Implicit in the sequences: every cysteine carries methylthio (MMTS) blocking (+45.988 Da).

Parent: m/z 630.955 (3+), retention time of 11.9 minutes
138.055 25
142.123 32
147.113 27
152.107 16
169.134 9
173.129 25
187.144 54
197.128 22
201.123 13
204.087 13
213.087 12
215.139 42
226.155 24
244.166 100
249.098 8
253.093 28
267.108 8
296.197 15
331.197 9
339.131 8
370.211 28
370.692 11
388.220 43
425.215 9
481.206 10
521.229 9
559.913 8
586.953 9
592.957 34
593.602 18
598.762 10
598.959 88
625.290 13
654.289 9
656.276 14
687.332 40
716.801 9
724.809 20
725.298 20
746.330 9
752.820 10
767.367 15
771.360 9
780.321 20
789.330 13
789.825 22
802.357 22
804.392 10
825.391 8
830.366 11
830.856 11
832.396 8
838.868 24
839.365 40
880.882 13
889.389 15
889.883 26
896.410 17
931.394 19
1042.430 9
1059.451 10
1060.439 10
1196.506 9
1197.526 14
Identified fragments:
147.113: y1 +K
244.166: y2 +P
331.197: y3 +S
388.220: y4 +G
687.332: y7 +SPD
802.357: y8 +D
931.394: y9 +E
1059.451: y10 +Q
1196.506: y11 +H
598.762: y11++
656.276: y12++ +D
724.809: y13++ +H
789.330: y14++ +E
838.868: y15++ +V
889.389: y16++ +T
215.139: b2 +LT
832.396: b7
226.155: y2-H2O
370.211: y4-H2O
1042.430: y10-NH3
521.229: y10-H2O++
780.321: y14-H2O++
880.882: y16-NH3++
197.128: b2-H2O
296.197: b3-H2O
187.144: a2
173.129: int TV-CO
201.123: int TV
213.087: int PD
249.098: int EH-H2O
253.093: int HD
267.108: int EH
481.206: int VEHD
789.825: y14++ isotope
839.365: y15++ isotope
889.883: y16++ isotope
ID: LTVEHDHQEDSPDGSPK, 0.99
PTMs: none
Formula: C78H119N23O32
Calculated mass: 1889.8391 Da
Share of listed intensity explained: 64%
Bonds covered: 14 of 16
Protein match: LOW QUALITY PROTEIN: obscurin-like (LOC103507575, A0A3Q0IPJ2)
Residues: 937-953
Taxon: Diaphorina citri
Neutral mass: 1889.843 Da
Order not shown by the fragments: S11-D13

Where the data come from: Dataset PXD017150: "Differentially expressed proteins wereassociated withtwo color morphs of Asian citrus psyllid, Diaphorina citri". Species of origin: Diaphorina citri. Cleaved with trypsin. Measured on Q Exactive.